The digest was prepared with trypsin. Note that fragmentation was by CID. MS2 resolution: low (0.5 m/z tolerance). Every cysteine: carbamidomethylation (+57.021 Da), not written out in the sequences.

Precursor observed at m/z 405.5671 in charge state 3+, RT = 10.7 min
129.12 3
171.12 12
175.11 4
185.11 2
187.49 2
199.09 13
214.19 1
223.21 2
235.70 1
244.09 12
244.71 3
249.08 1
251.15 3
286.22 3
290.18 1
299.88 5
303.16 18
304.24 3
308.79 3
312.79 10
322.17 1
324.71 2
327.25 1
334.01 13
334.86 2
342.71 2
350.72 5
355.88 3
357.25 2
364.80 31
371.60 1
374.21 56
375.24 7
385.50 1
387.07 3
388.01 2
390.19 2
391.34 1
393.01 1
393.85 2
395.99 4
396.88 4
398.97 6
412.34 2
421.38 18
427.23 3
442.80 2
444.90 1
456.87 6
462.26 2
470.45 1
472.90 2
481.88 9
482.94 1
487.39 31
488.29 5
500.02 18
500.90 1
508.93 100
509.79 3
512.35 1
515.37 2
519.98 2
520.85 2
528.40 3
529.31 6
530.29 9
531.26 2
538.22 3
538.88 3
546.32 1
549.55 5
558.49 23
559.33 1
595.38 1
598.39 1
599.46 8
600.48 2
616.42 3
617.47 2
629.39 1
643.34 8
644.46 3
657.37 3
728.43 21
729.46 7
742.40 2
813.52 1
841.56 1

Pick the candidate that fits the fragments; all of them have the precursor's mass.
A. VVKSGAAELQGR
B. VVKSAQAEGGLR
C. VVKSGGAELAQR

C

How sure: very high, 99%
Annotated peaks:
m/z 171.12: a2
m/z 175.11: y1
m/z 199.09: b2
m/z 244.09: y4^2
m/z 303.16: y2
m/z 364.80: b8^2
m/z 374.21: y3
m/z 375.24: y3 M+1
m/z 421.38: b9^2
m/z 456.87: b10^2
m/z 487.39: y4
m/z 488.29: y4 M+1
m/z 500.02: y10-H2O^2
m/z 508.93: y10^2
m/z 528.40: b6
m/z 558.49: y11^2
m/z 599.46: b7
m/z 600.48: b7 M+1
m/z 616.42: y5
m/z 728.43: b8
m/z 729.46: b8 M+1